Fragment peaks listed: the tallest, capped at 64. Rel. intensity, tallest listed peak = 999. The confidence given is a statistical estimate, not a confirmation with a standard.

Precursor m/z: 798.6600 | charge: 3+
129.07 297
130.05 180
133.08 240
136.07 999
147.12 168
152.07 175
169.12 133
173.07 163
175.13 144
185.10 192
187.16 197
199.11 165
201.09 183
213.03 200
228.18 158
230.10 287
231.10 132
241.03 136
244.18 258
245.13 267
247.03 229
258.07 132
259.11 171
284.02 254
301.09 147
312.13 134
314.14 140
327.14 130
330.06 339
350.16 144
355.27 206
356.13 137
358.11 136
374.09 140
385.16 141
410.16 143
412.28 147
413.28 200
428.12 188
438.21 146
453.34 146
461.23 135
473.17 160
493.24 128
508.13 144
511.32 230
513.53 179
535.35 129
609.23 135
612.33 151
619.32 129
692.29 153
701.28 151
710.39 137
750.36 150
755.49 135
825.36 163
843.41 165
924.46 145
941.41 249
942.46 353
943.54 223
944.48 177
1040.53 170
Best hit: KVS[Phospho]DVTSSGVQSFDEEEGDANN, probability 60%; or KVSDVTS[Phospho]SGVQSFDEEEGDANN, probability 15%; or KVSDVT[Phospho]SSGVQSFDEEEGDANN, probability 15%; or KVSDVTSS[Phospho]GVQSFDEEEGDANN, probability 5%
Too few site-determining ions to place the modification firmly.
From protein: Protein FAM131B (Fam131b, Q3TY60) | Protein's organism: Mus musculus | Neutral mass: 2392.958 Da
Fragment matches, taking the likeliest candidate:
ion	m/z
y1	133.08
b2	228.18
y2-NH3	230.10
y2	247.03
b7-H3PO4++	350.16
b4-H3PO4	412.28
y5-NH3	473.17
b5-H3PO4	511.32
b5	609.23
b6-H3PO4	612.33
y6	619.32
b6-H2O	692.29
b6 or b14-H3PO4++	710.39
b9-H3PO4	843.41
b9	941.41
b10-H3PO4	942.46
b10-H3PO4 isotope	943.54
b10	1040.53

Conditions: Derived from Mus musculus. Mass spectrometer: Orbitrap Fusion Lumos. Expect fragment mass errors of up to 0.5 m/z.